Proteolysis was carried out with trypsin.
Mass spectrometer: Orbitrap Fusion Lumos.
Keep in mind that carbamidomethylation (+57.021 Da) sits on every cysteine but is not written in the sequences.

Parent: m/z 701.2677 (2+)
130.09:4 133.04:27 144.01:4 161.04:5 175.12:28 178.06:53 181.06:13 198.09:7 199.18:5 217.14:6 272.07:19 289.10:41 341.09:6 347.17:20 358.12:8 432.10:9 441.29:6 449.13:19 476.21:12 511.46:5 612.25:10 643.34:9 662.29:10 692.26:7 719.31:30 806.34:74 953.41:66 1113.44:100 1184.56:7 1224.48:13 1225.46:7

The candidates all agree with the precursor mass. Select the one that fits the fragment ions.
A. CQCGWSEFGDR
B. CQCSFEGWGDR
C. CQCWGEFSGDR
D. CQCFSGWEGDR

Answer: D (CQCFSGWEGDR). b and y ions matched to peaks: 6 for A, 7 for B, 6 for C and 10 for D.

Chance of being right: 99%
Labelled peaks: 133.04 = a1, 175.12 = y1, 272.07 = b2-17, 289.10 = b2, 347.17 = y3, 432.10 = b3-17, 449.13 = b3, 476.21 = y4, 612.25 = y10-18^2+, 662.29 = y5, 692.26 = p-18^2+, 719.31 = y6, 806.34 = y7, 953.41 = y8, 1113.44 = y9, 1224.48 = y10-17